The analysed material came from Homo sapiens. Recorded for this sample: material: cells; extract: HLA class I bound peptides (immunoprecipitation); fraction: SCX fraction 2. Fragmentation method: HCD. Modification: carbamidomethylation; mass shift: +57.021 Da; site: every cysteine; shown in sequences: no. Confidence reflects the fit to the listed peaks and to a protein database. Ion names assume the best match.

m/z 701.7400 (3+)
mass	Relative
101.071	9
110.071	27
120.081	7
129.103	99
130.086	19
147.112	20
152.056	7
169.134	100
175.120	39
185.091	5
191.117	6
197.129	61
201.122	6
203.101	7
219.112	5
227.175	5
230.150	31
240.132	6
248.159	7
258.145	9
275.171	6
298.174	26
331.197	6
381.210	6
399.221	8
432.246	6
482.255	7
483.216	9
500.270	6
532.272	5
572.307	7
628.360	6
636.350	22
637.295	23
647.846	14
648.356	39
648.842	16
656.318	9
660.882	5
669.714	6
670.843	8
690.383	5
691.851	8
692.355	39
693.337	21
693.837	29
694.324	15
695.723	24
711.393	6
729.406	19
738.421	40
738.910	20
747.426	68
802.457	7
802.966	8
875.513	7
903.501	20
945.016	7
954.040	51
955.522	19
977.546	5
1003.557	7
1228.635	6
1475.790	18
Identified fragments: 147.112 y1 +K, 248.159 y2 +T, 747.426 y7, 875.513 y8 +K, 738.421 y14(2+), 802.457 y15(2+) +K, 903.501 y17(2+) +TT, 954.040 y18(2+) +T, 1003.557 y19(2+) +V, 197.129 b2 +PV, 298.174 b3 +T, 399.221 b4 +T, 500.270 b5 +T, 628.360 b6 +K, 129.103 y1-H2O, 130.086 y1-NH3, 230.150 y2-H2O, 331.197 y3-H2O, 432.246 y4-H2O, 729.406 y7-H2O, 945.016 y18-H2O(2+), 381.210 b4-H2O, 482.255 b5-H2O, 169.134 a2, 695.723 parent-H2O(3+), 185.091 int. TT-H2O, 201.122 int. VT, 203.101 int. TT
Top hit: PVTTTKPVTTTTKPVTTTTK (99%)
PTMs: none; Molecular formula: C92H163N23O32; Theoretical neutral mass: 2102.1835 Da; Mass error: +7.0 ppm